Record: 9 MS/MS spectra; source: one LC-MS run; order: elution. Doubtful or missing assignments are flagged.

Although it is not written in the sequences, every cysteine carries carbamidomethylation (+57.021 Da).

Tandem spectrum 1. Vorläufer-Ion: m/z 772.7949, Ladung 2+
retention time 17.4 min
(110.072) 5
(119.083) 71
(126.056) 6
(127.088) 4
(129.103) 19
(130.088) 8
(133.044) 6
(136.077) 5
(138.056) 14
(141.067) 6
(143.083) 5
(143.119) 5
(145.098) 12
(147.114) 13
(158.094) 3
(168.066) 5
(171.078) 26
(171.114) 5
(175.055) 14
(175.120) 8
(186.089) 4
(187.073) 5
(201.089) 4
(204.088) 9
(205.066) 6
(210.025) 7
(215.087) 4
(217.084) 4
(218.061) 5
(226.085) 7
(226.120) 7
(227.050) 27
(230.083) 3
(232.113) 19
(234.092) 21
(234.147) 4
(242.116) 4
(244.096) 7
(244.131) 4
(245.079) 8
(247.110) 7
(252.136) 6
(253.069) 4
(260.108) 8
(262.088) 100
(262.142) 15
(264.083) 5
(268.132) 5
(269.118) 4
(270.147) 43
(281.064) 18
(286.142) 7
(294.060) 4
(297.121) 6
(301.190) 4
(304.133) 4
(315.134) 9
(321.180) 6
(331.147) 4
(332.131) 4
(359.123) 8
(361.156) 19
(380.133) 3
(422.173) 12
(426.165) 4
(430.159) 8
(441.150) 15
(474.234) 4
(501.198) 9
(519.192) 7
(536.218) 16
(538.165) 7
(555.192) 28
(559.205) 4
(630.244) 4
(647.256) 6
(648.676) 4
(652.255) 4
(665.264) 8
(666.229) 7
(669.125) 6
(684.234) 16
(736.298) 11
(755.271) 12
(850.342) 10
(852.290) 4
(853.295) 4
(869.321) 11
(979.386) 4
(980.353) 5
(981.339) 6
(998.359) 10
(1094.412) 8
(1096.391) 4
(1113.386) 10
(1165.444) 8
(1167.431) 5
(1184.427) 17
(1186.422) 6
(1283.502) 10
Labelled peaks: none made
Potential peptides: unassigned
Measured neutral mass: 1543.575 Da

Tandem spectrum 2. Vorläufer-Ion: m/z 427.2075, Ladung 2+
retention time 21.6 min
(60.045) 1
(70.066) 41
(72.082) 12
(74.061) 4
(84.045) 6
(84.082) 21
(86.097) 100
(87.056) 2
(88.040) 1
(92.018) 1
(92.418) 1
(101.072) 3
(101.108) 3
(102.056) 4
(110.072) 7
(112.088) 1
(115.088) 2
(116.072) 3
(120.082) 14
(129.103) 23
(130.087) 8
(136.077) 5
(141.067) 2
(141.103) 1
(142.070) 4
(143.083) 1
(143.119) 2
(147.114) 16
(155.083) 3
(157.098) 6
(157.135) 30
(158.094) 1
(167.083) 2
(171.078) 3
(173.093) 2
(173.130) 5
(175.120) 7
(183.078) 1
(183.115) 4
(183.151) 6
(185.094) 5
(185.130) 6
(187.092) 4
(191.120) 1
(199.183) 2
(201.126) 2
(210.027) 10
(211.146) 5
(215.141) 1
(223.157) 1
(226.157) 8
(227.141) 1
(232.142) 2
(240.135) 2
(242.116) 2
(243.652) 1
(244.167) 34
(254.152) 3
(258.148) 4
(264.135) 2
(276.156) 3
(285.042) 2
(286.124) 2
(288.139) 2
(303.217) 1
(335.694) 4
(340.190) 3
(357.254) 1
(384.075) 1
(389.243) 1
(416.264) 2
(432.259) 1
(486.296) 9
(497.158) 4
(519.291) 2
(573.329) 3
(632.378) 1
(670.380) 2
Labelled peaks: none made
Potential peptides: no confident match
Measured neutral mass: 852.400 Da

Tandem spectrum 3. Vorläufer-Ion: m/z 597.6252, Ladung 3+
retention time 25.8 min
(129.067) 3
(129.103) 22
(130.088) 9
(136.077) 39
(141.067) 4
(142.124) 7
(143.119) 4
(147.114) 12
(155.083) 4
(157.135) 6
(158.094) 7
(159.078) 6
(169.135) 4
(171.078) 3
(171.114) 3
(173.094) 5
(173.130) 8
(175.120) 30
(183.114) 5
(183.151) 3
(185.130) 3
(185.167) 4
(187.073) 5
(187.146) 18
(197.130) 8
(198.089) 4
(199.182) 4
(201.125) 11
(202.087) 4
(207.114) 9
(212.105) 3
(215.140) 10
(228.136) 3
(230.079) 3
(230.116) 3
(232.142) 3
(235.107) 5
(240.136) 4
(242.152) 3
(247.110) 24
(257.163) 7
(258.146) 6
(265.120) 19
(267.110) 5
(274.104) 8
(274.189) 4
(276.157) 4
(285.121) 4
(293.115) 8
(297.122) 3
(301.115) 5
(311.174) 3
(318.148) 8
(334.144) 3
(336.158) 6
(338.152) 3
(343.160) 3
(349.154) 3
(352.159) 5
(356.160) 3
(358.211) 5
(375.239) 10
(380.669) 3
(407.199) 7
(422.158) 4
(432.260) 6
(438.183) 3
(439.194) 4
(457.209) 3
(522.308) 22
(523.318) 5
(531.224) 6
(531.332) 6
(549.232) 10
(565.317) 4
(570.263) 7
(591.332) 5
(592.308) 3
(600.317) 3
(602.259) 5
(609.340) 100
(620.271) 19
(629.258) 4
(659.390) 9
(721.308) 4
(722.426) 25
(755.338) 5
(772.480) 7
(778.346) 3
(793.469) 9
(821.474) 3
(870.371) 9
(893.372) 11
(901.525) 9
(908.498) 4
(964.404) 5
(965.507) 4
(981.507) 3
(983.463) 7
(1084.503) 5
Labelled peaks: none made
Potential peptides: no reliable match
Measured neutral mass: 1789.854 Da

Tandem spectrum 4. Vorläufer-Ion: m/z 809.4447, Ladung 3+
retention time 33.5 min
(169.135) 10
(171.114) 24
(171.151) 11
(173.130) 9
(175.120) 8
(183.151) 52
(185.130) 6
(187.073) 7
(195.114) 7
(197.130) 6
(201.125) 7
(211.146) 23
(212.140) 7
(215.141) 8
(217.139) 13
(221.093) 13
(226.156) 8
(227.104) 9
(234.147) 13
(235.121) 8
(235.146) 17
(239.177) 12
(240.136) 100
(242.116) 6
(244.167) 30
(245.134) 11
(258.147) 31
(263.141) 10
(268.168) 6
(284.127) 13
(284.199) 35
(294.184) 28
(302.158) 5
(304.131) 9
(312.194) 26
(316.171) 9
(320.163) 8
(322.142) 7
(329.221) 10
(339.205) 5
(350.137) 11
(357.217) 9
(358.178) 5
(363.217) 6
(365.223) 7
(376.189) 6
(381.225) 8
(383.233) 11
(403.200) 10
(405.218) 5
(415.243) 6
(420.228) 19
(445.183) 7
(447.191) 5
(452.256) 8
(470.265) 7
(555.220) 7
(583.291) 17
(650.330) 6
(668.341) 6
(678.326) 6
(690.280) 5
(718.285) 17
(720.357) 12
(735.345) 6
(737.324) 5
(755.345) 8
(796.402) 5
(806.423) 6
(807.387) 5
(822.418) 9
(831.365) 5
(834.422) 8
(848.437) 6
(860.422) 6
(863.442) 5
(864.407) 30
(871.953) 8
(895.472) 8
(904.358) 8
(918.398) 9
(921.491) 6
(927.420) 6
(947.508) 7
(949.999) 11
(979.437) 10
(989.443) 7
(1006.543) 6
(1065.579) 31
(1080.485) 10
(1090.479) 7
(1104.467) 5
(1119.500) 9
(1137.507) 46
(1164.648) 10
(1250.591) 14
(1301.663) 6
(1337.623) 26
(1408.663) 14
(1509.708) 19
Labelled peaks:
ion	m/z
b2	171.11
y2-H2O	226.16
y2	244.17
b3	284.20
y3-H2O	363.22
y3	381.23
b4	415.24
y6-H2O	650.33
y6	668.34
y7	796.40
y17-NH3++	863.44
y17++	871.95
y8	895.47
y18++	921.49
y19++	950.00
y20++	1006.54
y10	1065.58
y11	1164.65
Potential peptides:
1. VALMLGVGTEGPHVGLVQASEHPK - almost certain
Precursor error: +13.8 ppm; Measured neutral mass: 2425.312 Da; Residues the ladder does not order: V1-A2, G8-H13, G15-L16, A19-E21, P23-K24

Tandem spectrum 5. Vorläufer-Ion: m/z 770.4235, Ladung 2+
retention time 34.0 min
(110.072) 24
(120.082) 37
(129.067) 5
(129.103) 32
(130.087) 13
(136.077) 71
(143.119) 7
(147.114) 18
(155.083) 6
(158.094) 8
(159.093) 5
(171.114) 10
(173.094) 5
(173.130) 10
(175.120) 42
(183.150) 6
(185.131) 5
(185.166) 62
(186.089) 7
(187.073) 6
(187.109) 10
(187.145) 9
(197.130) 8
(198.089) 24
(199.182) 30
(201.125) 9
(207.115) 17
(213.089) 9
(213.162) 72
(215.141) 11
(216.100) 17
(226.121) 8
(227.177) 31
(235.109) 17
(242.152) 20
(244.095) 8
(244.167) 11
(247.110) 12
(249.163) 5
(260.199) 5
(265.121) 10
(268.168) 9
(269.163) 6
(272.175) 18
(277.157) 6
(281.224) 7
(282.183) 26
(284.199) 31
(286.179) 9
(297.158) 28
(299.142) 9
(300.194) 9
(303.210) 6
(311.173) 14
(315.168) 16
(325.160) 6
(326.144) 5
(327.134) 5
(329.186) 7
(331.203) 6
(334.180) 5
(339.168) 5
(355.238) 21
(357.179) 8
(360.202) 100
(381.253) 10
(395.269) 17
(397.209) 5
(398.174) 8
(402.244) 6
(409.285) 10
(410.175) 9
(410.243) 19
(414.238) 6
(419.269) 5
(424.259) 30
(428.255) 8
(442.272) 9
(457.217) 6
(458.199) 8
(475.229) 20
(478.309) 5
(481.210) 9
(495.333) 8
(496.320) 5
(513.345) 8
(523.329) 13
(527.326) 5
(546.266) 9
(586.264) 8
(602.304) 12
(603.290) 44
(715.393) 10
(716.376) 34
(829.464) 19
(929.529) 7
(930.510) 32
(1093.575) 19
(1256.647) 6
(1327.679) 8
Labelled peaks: none made
Potential peptides: not identified
Measured neutral mass: 1538.832 Da

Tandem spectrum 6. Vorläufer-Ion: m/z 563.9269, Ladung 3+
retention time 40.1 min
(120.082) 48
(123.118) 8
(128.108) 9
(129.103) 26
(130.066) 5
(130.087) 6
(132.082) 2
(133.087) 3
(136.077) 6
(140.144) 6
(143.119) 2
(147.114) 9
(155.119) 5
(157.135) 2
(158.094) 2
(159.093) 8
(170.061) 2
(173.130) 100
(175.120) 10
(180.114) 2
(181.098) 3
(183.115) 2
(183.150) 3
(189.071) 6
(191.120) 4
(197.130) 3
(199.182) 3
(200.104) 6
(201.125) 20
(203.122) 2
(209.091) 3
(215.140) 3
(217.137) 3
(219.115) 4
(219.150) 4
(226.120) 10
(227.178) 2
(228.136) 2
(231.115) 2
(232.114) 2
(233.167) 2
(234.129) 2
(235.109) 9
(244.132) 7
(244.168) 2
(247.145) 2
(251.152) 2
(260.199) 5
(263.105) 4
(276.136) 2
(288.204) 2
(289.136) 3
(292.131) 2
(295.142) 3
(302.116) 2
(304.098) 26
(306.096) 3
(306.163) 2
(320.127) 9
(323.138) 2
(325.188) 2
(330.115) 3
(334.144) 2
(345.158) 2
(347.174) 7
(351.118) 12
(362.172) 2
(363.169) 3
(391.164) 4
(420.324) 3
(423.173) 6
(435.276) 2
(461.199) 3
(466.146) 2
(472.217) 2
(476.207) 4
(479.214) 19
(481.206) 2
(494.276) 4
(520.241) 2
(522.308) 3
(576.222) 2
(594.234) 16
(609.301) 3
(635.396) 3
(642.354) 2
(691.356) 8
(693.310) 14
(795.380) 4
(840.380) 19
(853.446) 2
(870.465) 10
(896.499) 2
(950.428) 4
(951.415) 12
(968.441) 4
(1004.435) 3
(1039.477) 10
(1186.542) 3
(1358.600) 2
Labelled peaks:
ion	m/z
immonium F	120.08
y2-H2O	200.10
b3-H2O	323.14
y8	840.38
y9-H2O	950.43
b8	951.42
y9	968.44
b9-H2O	1004.44
Potential peptides:
1. ENPFSFQTATTTM(ox)QA - about even
Measured neutral mass: 1688.759 Da

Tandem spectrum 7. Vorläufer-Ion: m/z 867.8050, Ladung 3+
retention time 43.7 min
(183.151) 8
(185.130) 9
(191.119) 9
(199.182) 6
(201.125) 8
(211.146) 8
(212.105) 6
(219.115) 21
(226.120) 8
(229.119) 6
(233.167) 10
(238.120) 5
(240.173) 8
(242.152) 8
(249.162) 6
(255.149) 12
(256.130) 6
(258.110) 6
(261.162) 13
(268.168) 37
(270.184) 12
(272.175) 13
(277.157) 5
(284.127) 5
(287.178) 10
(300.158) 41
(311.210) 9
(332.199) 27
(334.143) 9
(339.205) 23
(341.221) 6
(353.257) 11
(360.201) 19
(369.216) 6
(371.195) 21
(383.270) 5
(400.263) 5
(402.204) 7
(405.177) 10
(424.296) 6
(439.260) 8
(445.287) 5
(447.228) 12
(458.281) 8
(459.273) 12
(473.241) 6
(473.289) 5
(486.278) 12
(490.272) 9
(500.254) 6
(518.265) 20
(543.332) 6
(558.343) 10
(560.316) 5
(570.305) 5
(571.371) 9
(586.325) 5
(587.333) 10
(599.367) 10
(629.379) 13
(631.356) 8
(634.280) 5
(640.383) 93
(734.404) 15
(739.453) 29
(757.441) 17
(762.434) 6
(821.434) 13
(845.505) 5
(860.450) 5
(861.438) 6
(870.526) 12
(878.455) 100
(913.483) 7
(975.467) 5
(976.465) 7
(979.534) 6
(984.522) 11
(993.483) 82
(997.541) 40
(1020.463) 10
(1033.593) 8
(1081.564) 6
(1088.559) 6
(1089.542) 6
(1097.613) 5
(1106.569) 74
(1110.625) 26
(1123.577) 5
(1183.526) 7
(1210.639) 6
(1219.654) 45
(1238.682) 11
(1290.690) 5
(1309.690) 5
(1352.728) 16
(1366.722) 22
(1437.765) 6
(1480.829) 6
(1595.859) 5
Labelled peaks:
ion	m/z
a2	183.15
b2	211.15
internal PSA-H2O	238.12
a3	240.17
internal GLA	242.15
y2-NH3	255.15
internal PSA	256.13
b3	268.17
y2	272.18
internal LAF	332.20
internal PGLA	339.21
internal PSAL	369.22
internal QLE	371.20
internal LAFL	445.29
internal PGLAF	486.28
y9-H2O++	490.27
y5	543.33
y6	640.38
y7	739.45
y9-H2O	979.53
y9	997.54
y10	1110.63
y11	1238.68
y12	1352.73
y13	1480.83
y14	1595.86
Potential peptides:
1. LPGLAFLYMDKNQLEEVPSALPR - almost certain
Precursor error: +10.0 ppm; Measured neutral mass: 2600.393 Da; Residues the ladder does not order: L1-P2, L4-M9, S19-L21, P22-R23

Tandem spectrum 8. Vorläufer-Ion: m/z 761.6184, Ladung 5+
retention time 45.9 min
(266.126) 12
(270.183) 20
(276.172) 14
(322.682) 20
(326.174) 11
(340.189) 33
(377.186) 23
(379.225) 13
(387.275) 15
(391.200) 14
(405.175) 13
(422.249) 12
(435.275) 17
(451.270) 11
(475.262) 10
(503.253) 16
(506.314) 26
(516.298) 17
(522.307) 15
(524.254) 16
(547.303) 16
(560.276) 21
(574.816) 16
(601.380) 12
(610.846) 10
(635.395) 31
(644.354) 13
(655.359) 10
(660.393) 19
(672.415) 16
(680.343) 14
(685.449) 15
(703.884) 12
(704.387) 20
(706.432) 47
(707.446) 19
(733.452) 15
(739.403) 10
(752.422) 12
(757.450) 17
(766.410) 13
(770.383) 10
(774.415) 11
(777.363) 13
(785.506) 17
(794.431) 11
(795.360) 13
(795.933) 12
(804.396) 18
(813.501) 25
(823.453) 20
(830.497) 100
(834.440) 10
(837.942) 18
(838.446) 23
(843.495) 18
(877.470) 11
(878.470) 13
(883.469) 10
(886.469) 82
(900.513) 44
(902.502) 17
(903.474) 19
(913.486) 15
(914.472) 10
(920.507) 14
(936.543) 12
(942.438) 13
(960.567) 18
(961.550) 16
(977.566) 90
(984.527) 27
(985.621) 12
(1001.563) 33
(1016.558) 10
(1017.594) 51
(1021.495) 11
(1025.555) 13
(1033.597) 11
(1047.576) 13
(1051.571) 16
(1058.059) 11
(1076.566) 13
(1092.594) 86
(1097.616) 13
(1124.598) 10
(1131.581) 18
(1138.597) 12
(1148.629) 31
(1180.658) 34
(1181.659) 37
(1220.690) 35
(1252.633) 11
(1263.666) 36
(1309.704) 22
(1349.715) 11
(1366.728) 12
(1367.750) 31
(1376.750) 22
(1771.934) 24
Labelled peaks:
ion	m/z
b3-H2O	276.17
y3	435.28
y4	506.31
internal PPAIH	516.30
internal PAIHQ	547.30
y10++	610.85
internal PPAIHQ	644.35
internal PAIHQL	660.39
internal PSGYFK	680.34
y13++	794.43
y7	830.50
y14++	837.94
y14++ M+1	838.45
y15-H2O++	877.47
y15++	886.47
y8	977.57
y17-H2O++	984.53
b9-H2O	1001.56
y18++	1058.06
y9	1092.59
y10	1220.69
y11	1367.75
y15	1771.93
Potential peptides:
1. VPPAIHQLYLDSNKIETIPSGYFKDFPNLAFIR - highly likely
Precursor error: +12.3 ppm; Measured neutral mass: 3803.056 Da; Residues the ladder does not order: V1-I15, E16-I18, G21-Y22, P27-L29, F31-R33
Likely co-fragmented peptide: KFDLGQDVIDFTGHALALYR, 3+, precursor 760.41. Ions: b3 391.20, y3 451.27, y4 522.31, y5 635.40, y6 706.43, b7 804.40, y7 843.50, y8 900.51, b10 1131.58, y10 1148.63, y11 1263.67, y12 1376.75

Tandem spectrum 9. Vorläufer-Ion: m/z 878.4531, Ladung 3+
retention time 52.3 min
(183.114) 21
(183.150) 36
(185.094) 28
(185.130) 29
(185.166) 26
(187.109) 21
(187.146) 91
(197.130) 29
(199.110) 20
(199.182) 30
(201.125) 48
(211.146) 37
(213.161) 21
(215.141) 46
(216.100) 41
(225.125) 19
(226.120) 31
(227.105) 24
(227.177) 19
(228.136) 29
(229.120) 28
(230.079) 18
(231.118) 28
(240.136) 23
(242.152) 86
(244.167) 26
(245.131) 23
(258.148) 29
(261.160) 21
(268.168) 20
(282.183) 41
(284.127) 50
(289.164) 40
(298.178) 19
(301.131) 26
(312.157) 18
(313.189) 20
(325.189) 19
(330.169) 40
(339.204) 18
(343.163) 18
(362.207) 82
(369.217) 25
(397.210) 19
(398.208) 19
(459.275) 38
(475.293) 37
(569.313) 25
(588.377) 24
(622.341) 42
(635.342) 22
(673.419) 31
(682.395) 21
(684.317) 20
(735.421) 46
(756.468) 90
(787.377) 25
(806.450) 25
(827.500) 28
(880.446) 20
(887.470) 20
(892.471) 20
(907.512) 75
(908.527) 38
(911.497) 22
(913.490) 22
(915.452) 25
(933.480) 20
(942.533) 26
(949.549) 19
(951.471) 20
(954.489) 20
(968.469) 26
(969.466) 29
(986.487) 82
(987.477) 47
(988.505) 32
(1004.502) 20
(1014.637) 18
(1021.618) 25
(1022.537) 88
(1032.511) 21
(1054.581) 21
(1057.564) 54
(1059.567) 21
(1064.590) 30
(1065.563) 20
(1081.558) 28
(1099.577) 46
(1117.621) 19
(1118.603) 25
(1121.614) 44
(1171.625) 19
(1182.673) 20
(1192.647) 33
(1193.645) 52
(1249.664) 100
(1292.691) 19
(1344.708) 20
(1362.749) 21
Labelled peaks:
ion	m/z
a2	187.15
b2-H2O	197.13
b2	215.14
internal APA	240.14
y2-NH3	258.15
internal PAL	282.18
internal DAP	284.13
b3-H2O	312.16
b3	330.17
y3	362.21
y4	475.29
y5	588.38
y7	756.47
b7-H2O	787.38
y8	827.50
y9	942.53
b9	1032.51
y10	1057.56
y13	1344.71
Potential peptides:
1. TIDVNDFINWASSLDDAPALISQK - almost certain
Precursor error: +13.4 ppm; Measured neutral mass: 2632.337 Da; Residues the ladder does not order: T1-I2, V4-N9, W10-A11, S12-L14, P18-A19, S22-K24
Likely co-fragmented peptide: LQLQTDSEALVALGAVDTALYAVGGR, 3+, precursor 877.81. Ions: b2 242.15, y3 289.16, y6 622.34, y7 735.42, y9 907.51, b8 915.45, b9 986.49, y10 1022.54, b10 1099.58, y12 1192.65, y13 1249.66, y14 1362.75

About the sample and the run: The study's record names Rattus norvegicus and Cavia porcellus. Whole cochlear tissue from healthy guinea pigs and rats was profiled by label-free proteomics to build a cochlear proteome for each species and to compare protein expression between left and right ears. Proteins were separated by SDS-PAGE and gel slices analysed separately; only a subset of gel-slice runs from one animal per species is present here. Sample details: run type: fraction series; material: cochlea (whole tissue); health: healthy; extract: SDS-PAGE in-gel trypsin digest; fraction: gel slice 4. The protease used was trypsin. Setup: Q Exactive, HCD.